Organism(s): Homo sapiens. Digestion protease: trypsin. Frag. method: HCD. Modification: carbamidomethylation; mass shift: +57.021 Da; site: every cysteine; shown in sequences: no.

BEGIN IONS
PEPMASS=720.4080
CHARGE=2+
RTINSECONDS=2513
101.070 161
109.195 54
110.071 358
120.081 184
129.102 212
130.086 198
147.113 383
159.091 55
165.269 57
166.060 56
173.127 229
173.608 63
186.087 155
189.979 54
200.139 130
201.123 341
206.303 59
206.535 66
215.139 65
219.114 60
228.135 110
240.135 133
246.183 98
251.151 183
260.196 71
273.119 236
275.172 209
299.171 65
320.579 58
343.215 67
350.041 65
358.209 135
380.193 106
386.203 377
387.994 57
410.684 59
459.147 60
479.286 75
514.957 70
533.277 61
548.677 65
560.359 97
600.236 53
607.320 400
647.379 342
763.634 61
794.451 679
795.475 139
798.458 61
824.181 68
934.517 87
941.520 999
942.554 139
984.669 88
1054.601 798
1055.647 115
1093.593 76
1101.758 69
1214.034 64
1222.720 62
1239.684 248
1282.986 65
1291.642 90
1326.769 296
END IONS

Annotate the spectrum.
147.113: y1 +K; 260.196: y2 +L; 647.379: y6; 794.451: y7 +F; 941.520: y8 +F; 1054.601: y9 +L; 1239.684: y11 +GQ; 201.123: b2 +IS; 386.203: b4 +GQ; 129.102: y1-H2O; 130.086: y1-NH3; 240.135: b3-H2O; 173.127: a2; 358.209: a4; 186.087: int(GQ); 273.119: int(SGQ); 299.171: int(GQL); 101.070: Q immonium; 120.081: F immonium

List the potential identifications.
ISGQLFFSGRSLK
Conf.: high
Other possibilities: -

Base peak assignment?
It is y8 at m/z 941.520: the last 8 residues (FFSGRSLK), charge 1+.

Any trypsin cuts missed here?
1 found, after R10.

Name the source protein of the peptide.
Alcohol dehydrogenase 6 (ADH6, P28332), residues 304 to 316.

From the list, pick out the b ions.
b2 and b4.